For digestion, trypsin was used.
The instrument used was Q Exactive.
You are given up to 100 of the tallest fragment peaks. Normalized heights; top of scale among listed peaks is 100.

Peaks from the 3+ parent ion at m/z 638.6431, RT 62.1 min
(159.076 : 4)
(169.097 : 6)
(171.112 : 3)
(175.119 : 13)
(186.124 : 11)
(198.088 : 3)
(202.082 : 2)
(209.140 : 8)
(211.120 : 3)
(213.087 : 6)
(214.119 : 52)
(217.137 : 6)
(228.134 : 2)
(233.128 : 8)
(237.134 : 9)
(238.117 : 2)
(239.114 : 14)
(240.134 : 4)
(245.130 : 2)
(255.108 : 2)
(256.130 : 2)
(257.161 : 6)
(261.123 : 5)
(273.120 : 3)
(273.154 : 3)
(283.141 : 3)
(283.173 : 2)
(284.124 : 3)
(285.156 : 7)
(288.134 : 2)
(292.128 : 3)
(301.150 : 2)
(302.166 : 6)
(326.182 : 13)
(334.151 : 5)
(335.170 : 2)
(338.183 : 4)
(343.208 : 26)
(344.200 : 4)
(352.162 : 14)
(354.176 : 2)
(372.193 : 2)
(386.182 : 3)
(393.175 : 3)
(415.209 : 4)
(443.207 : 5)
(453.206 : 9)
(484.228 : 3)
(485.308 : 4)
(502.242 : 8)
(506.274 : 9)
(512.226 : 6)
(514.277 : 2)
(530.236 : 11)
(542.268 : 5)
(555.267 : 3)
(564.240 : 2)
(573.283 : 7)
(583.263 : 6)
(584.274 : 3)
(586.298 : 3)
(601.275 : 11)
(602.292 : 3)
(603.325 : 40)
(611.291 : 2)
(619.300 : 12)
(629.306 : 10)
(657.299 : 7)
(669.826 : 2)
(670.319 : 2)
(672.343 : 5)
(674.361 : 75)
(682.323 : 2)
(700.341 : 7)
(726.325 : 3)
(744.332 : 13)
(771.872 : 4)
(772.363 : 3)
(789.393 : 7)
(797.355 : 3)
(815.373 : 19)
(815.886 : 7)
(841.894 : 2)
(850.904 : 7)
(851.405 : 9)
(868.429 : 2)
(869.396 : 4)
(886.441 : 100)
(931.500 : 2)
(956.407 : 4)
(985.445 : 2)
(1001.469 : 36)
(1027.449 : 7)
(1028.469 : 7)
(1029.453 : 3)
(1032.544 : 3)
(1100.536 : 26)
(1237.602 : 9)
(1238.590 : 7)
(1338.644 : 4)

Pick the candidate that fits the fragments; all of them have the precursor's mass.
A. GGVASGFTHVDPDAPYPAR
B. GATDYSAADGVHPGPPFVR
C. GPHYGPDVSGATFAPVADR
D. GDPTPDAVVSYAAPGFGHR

A
How many b and y ions does each candidate match? 18 for A, 1 for B, 2 for C and 2 for D.

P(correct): 0.99
Annotation: y8 (886.441); y6 (674.361); b3 (214.119); y5 (603.325); y9 (1001.469); y10 (1100.536); y3 (343.208); internal-TH (239.114); internal-HVD (352.162); y1 (175.119); y3-NH3 (326.182); y11++ (619.300); a3 (186.124); internal-HV (237.134); internal-THVD (453.206); y11 (1237.602); y16++ isotope (851.405); y4 (506.274); internal-HV-CO (209.140); internal-PY-CO (233.128); y16++ (850.904); b4 (285.156); y7 (789.393); internal-DP (213.087); internal-AP (169.097); y5++ (302.166); a4 (257.161); internal-GFTH (443.207); internal-PY (261.123); internal-AS (159.076); internal-THV (338.183); y12 (1338.644); y14++ (771.872); internal-VA (171.112); internal-PDA (284.124); internal-FTH (386.182); y7-NH3 (772.363); internal-SGFT (393.175); internal-SGF (292.128); internal-TH-CO (211.120); y5-NH3 (586.298); y8-H2O (868.429); y12++ (669.826); internal-GVA (228.134); b5-H2O (354.176); y16-H2O++ (841.894)